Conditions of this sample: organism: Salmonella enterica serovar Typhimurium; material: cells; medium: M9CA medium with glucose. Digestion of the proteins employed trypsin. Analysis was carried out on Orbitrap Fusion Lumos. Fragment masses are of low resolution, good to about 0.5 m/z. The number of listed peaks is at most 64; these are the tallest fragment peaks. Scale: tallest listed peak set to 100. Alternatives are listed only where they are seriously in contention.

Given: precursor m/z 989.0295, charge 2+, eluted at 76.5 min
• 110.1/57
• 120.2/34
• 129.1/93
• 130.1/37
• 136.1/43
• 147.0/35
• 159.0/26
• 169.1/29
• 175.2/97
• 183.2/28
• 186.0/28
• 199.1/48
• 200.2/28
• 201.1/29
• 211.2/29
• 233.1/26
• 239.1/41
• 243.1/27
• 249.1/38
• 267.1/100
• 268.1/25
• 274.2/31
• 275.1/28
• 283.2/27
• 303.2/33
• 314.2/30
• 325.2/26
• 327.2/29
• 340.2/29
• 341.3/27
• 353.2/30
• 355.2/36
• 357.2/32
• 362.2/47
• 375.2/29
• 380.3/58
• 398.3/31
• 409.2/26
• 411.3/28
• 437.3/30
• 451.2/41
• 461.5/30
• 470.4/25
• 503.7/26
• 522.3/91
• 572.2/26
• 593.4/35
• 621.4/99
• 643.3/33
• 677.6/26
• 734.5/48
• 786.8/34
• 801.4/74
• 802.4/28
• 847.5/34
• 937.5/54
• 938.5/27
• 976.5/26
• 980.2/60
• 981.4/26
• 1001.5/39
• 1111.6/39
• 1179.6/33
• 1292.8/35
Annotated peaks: y1 +R = 175.2 | y10 = 1001.5 | b2 +HE = 267.1 | b3 +I = 380.3 | b4 +A = 451.2 | b5 +A = 522.3 | b6 +V = 621.4 | b7 +I = 734.5 | b8 +L = 847.5 | b9 +E = 976.5 | b2-H2O = 249.1 | b3-H2O = 362.2 | a2 = 239.1 | p-H2O++ = 980.2
Best hit: HEIAAVILEPIVQGAGGM[Oxidation]R [moderate]; or HEIAAVIIEPIVQGAGGM[Oxidation]R [very weak]
The I/L forms fit the peaks equally well.
Neutral mass: 1976.044 Da